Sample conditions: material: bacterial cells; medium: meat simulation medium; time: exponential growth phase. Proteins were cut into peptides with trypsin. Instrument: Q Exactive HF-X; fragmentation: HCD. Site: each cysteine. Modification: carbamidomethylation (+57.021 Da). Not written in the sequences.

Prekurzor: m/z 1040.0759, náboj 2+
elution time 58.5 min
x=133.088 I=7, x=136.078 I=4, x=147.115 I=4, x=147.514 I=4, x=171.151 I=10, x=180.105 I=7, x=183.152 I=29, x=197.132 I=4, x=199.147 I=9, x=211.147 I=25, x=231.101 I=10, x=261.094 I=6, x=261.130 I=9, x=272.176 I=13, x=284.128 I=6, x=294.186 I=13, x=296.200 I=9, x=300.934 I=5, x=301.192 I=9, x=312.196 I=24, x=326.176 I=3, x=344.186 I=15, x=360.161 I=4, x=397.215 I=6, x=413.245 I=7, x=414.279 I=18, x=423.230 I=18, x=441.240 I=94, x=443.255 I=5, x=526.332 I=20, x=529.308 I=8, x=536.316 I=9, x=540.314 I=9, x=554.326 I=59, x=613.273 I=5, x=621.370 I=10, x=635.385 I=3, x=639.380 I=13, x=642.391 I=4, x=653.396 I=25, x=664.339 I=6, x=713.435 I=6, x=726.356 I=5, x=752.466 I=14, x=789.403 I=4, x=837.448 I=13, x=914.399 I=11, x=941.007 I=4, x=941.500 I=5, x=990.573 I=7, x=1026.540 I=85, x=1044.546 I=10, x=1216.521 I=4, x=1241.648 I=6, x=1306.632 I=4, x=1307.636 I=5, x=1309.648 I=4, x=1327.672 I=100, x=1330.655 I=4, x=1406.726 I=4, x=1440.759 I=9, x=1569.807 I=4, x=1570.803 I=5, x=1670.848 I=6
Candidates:
1. VVPITEIPADW[Oxidation]EALDIGPK 0.75
Observed mass: 2078.137 Da
Interpreted peaks:
x=133.088 I=7 ann=?, x=136.078 I=4 ann=?, x=147.115 I=4 ann=y1, x=147.514 I=4 ann=?, x=171.151 I=10 ann=a2, x=180.105 I=7 ann=?, x=183.152 I=29 ann=?, x=197.132 I=4 ann=?, x=199.147 I=9 ann=b2, x=211.147 I=25 ann=?, x=231.101 I=10 ann=?, x=261.094 I=6 ann=?, x=261.130 I=9 ann=?, x=272.176 I=13 ann=?, x=284.128 I=6 ann=int(PAD), x=294.186 I=13 ann=int(PIT-H2O), x=296.200 I=9 ann=b3, x=300.934 I=5 ann=?, x=301.192 I=9 ann=y3, x=312.196 I=24 ann=int(PIT), x=326.176 I=3 ann=int(ITE-H2O), x=344.186 I=15 ann=int(ITE), x=360.161 I=4 ann=?, x=397.215 I=6 ann=int(IPAD), x=413.245 I=7 ann=int(ALDI), x=414.279 I=18 ann=y4, x=423.230 I=18 ann=?, x=441.240 I=94 ann=int(PITE), x=443.255 I=5 ann=?, x=526.332 I=20 ann=?, x=529.308 I=8 ann=y5, x=536.316 I=9 ann=?, x=540.314 I=9 ann=?, x=554.326 I=59 ann=int(PITEI), x=613.273 I=5 ann=?, x=621.370 I=10 ann=b6-H2O, x=635.385 I=3 ann=?, x=639.380 I=13 ann=b6, x=642.391 I=4 ann=y6, x=653.396 I=25 ann=?, x=664.339 I=6 ann=y12²⁺, x=713.435 I=6 ann=y7, x=726.356 I=5 ann=?, x=752.466 I=14 ann=b7, x=789.403 I=4 ann=?, x=837.448 I=13 ann=?, x=914.399 I=11 ann=?, x=941.007 I=4 ann=y17²⁺, x=941.500 I=5 ann=y17²⁺ iso1, x=990.573 I=7 ann=?, x=1026.540 I=85 ann=y9-H2O, x=1044.546 I=10 ann=y9, x=1216.521 I=4 ann=?, x=1241.648 I=6 ann=?, x=1306.632 I=4 ann=?, x=1307.636 I=5 ann=?, x=1309.648 I=4 ann=y12-H2O, x=1327.672 I=100 ann=y12, x=1330.655 I=4 ann=?, x=1406.726 I=4 ann=?, x=1440.759 I=9 ann=y13, x=1569.807 I=4 ann=y14, x=1570.803 I=5 ann=y14 iso1, x=1670.848 I=6 ann=y15